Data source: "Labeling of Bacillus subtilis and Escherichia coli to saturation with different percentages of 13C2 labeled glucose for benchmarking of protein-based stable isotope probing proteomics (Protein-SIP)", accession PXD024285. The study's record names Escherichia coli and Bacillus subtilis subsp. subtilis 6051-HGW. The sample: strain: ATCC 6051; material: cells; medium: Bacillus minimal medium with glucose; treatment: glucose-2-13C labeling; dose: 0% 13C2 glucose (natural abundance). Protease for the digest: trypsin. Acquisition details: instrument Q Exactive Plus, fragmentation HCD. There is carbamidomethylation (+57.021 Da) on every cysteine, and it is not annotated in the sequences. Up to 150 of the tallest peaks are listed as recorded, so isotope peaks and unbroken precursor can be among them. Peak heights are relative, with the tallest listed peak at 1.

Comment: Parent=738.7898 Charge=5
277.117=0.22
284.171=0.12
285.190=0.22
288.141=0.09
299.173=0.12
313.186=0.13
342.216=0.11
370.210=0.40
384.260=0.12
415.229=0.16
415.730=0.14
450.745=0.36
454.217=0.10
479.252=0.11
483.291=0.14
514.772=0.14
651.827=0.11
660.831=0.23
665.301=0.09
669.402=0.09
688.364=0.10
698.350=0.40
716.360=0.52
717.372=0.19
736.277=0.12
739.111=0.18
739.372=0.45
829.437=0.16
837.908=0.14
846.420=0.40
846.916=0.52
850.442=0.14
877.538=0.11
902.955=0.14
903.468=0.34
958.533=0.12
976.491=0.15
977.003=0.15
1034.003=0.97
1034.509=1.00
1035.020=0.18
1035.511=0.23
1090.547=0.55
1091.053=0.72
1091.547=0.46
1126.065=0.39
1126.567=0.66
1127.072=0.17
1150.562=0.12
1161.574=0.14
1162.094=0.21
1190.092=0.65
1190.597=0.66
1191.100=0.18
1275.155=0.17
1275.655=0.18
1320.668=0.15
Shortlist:
1. FEAGTPIIAGAIGLGAAIDFLEEIGLDEISRHEHK - very likely, 90%
Elemental formula: C166H261N43O52
Monoisotopic mass: 3688.9101 Da
Mass error: +0.7 ppm
Bonds covered: 15 of 34
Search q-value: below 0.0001
Source protein: Cysteine desulfurase SufS (sufS, O32164)
Taxon: Bacillus subtilis
Measured neutral mass: 3688.913 Da
Residues the ladder does not order: F1-E2, A3-I7, A9-I12, G13-L14, E22-I24, G25-L26, D27-E33, H34-K35
Annotated peaks: 277.117 = b2; 284.171 = y2; 313.186 = IAGA internal; 651.827 = y11-H2O++; 660.831 = y11++; 688.364 = y5-H2O; 698.350 = b7-H2O; 716.360 = b7; 829.437 = b8; 837.908 = y14-NH3++; 846.420 = y14++; 846.916 = y14++ iso1; 850.442 = y23+++; 902.955 = y15++; 976.491 = y16++; 1034.003 = y17++; 1034.509 = y17++ iso1; 1090.547 = y18++; 1091.053 = y18++ iso1; 1091.547 = y18++ iso2; 1126.065 = y19++; 1126.567 = y19++ iso1; 1127.072 = y19++ iso2; 1150.562 = y9; 1161.574 = y20++; 1190.092 = y21++; 1190.597 = y21++ iso1; 1191.100 = y21++ iso2; 1275.155 = y23++; 1275.655 = y23++ iso1; 1320.668 = y11